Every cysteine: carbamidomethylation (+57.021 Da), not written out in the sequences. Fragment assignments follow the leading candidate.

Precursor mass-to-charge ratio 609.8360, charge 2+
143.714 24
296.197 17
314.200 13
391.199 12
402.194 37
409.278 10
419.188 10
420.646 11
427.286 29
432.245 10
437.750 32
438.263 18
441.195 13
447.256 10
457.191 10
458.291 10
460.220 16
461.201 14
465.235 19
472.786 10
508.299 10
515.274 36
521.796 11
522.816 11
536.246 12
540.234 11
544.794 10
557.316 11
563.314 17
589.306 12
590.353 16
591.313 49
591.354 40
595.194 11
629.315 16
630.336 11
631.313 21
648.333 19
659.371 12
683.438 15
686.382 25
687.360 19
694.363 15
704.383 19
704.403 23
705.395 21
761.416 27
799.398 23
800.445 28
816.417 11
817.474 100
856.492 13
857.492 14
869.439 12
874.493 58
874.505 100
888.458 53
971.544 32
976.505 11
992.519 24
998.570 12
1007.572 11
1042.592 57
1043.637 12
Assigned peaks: 402.194 y5, 515.274 y6 +I, 629.315 y7 +N, 992.519 y10 +SLY, 314.200 b3 +IIS, 427.286 b4 +L, 590.353 b5 +Y, 704.403 b6 +N, 817.474 b7 +I, 874.505 b8 +G, 971.544 b9 +P, 1042.592 b10 +A, 888.458 y9-NH3, 296.197 b3-H2O, 409.278 b4-H2O, 686.382 b6-H2O, 687.360 b6-NH3, 800.445 b7-NH3, 856.492 b8-H2O, 857.492 b8-NH3
Candidate: IISLYNIGPAAS
Conf.: 99%
Could also be: nothing close
Calculated mass: 1217.6656 Da
Precursor error: -6.7 ppm
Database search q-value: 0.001
Termini: one end was not made by the enzyme
Order not shown by the fragments: A11-S12

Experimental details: Peptides were produced with trypsin as the protease. Acquisition details: instrument timsTOF Pro, fragmentation CID.